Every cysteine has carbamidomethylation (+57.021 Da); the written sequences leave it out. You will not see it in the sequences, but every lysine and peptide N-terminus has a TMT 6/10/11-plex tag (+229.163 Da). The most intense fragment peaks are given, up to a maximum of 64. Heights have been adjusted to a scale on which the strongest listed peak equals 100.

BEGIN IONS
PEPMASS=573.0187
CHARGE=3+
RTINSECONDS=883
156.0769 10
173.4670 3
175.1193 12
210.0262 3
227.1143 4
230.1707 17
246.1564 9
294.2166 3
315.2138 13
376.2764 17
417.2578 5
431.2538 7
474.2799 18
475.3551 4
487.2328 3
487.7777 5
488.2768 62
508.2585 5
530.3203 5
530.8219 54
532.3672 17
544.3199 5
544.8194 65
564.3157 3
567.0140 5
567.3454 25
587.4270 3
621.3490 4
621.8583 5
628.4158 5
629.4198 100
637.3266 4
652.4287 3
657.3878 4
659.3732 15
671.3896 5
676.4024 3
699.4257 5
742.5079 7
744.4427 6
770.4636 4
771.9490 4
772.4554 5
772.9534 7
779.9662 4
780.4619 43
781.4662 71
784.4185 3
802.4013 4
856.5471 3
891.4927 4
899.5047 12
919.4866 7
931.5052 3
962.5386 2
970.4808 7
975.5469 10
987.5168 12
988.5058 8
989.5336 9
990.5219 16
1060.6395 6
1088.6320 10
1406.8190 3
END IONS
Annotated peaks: y1 +K (376.2764) | y3 +GV (532.3672) | y4 +P (629.4198) | y4 2+ (315.2138) | y5 +L (742.5079) | y6 +N (856.5471) | b1 +K (587.4270) | b1 2+ (294.2166) | b3 2+ +NC (431.2538) | b4 +N (975.5469) | b4 2+ (488.2768) | b5 +L (1088.6320) | b5 2+ (544.8194) | b7 2+ +PG (621.8583) | b8 2+ +V (671.3896) | a5 (1060.6395) | precursor-H2O 3+ (567.0140) | precursor-NH3 3+ (567.3454) | tag ion (230.1707)
Call: KNCNLPGVK, 0.99
Modified residues: only the fixed ones | Chemical formula: C67[13C]12H136N17[15N]3O19S | Monoisotopic mass: 1716.0325 Da | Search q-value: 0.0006 | Organism: Chlamydomonas reinhardtii

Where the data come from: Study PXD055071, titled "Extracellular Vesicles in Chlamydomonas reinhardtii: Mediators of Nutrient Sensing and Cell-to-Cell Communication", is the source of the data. The sample is from Chlamydomonas reinhardtii. Conditions of this sample: material: extracellular vesicles from culture medium. Protein digestion was performed with trypsin. Tandem mass spectra were obtained on Orbitrap Fusion by means of HCD fragmentation.